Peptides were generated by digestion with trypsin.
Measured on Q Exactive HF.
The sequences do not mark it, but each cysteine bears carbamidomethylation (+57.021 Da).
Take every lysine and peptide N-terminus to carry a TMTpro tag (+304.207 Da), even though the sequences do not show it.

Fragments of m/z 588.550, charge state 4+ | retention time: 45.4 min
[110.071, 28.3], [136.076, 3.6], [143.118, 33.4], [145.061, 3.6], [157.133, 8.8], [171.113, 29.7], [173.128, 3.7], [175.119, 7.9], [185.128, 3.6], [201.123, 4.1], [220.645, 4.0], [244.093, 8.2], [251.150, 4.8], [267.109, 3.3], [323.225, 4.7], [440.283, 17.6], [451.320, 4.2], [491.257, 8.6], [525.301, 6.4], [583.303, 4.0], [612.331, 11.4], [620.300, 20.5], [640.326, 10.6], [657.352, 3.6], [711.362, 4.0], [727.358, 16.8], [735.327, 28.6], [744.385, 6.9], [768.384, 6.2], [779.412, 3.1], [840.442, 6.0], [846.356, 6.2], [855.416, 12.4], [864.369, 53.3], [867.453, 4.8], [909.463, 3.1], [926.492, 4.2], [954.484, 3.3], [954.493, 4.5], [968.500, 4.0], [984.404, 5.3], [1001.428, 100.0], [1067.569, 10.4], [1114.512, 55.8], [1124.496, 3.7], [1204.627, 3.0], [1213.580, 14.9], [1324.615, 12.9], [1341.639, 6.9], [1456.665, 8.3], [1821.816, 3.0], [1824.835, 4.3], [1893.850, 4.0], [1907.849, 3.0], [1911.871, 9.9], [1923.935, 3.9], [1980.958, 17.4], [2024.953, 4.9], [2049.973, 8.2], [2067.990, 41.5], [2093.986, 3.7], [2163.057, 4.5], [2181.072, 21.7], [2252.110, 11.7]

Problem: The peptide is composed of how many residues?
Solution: The peptide is 18 residues long.

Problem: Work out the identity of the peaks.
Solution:
m/z 175.119: y(1)
m/z 491.257: y(4)
m/z 620.300: y(5)
m/z 735.327: y(6)
m/z 864.369: y(7)
m/z 1001.428: y(8)
m/z 1114.512: y(9)
m/z 1213.580: y(10)
m/z 1341.639: y(11)
m/z 1456.665: y(12)
m/z 846.356: y(7)-H2O
m/z 984.404: y(8)-NH3
m/z 1324.615: y(11)-NH3
m/z 145.061: int. SG
m/z 157.133: int. AL-CO
m/z 173.128: int. LS-CO
m/z 185.128: int. AL
m/z 201.123: int. LS
m/z 244.093: int. DQ
m/z 251.150: int. LH
m/z 267.109: int. HE
m/z 110.071: imm. H
m/z 136.076: imm. Y

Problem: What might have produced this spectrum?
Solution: VALSGYDQVLHEDETTNR [99%]

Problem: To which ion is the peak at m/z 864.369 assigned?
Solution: At m/z 864.369: y(7), corresponding to the last 7 residues (EDETTNR), charge 1+.

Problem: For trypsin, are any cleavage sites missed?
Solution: None.

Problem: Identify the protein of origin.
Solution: Guanine nucleotide-binding protein G(o) subunit alpha (Gnao1, P59215), residues 226 to 243.